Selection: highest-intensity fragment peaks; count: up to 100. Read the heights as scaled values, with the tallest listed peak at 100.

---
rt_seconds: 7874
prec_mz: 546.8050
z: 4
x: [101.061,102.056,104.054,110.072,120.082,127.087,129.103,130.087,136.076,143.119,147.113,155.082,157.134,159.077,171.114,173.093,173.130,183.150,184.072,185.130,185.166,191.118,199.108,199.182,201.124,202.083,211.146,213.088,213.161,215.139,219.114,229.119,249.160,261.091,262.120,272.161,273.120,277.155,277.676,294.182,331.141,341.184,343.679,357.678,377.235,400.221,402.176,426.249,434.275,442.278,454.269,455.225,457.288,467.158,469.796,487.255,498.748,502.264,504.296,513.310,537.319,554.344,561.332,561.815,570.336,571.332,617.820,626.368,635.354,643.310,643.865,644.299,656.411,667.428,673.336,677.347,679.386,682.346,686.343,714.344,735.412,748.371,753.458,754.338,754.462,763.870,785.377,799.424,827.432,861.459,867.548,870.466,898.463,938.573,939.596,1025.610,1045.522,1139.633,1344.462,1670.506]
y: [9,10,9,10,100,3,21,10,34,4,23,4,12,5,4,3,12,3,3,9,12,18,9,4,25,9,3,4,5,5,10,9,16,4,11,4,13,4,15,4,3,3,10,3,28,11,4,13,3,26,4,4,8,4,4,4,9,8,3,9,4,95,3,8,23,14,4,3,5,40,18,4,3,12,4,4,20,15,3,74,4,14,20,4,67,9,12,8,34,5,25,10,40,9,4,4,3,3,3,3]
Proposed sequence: IEREDALAFNSAISLPGPRK (confidence 99%)
Calculated monoisotopic mass: 2183.1699 Da
Precursor error: +9.6 ppm
Intensity explained: 67%
Cleavages seen: 13 of 19
Protein match: Cyclin-A2 (CCNA2, P20248)
Residues: 120-139
Observed mass: 2183.191 Da
Order not shown by the fragments: I1-D5, G17-R19
Peak annotations: 102.056 is imm. E; 120.082 is imm. F; 127.087 is internal PG-CO; 129.103 is y1-H2O+; 130.087 is y1-NH3+; 147.113 is y1+; 155.082 is internal PG; 157.134 is internal AL-CO; 159.077 is internal SA; 173.130 is internal IS-CO; 183.150 is internal LP-CO; 184.072 is internal NS-H2O; 185.130 is internal AL; 191.118 is b3-H2O++; 201.124 is internal IS; 202.083 is internal NS; 211.146 is internal LP; 215.139 is a2+; 219.114 is internal AF; 262.120 is internal FN; 272.161 is internal SAI; 273.120 is internal NSA; 277.676 is y5++; 357.678 is b6++; 434.275 is y8++; 457.288 is y4+; 469.796 is y9++; 504.296 is y10-H2O++; 513.310 is y10++; 537.319 is y5-NH3+; 554.344 is y5+; 561.332 is y11-H2O++; 561.815 is y11-NH3++; 570.336 is y11++; 635.354 is y12-NH3++; 643.310 is b5+; 643.865 is y12++; 667.428 is y6+; 679.386 is y13++; 714.344 is b6+; 754.462 is y7+; 827.432 is b7+; 867.548 is y8+; 870.466 is a8+; 898.463 is b8+; 938.573 is y9+; 1025.610 is y10+; 1045.522 is b9+

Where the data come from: Species: Homo sapiens. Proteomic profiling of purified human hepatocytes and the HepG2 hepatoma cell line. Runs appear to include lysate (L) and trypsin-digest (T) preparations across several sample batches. Experimental condition: method: Q Exactive, LC-MS/MS. Proteins were proteolysed with trypsin. MS2 fragmentation method: HCD.